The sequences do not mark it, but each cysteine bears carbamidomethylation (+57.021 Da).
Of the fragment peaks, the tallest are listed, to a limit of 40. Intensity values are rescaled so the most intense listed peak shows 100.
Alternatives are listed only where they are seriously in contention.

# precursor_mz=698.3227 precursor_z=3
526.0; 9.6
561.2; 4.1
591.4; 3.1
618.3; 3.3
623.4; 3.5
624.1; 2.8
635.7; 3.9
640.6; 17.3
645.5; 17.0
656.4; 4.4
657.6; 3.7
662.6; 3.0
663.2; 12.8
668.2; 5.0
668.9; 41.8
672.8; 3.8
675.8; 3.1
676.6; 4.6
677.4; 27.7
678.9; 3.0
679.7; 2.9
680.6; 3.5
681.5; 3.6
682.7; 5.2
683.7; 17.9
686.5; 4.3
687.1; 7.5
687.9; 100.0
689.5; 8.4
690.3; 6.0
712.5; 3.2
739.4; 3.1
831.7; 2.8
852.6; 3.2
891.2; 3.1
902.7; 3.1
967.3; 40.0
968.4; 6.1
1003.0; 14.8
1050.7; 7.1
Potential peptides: none found
Neutral mass: 2091.946 Da

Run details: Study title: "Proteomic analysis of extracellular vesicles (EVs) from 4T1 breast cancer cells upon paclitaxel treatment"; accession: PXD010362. Origin (species): Mus musculus. Sample conditions: strain: 4T1; material: extracellular vesicles; treatment: paclitaxel; time: 72 h; medium: EV-depleted medium with 5% FBS. Analysis was carried out on LTQ Orbitrap Elite. Fragment tolerance: 0.5 m/z.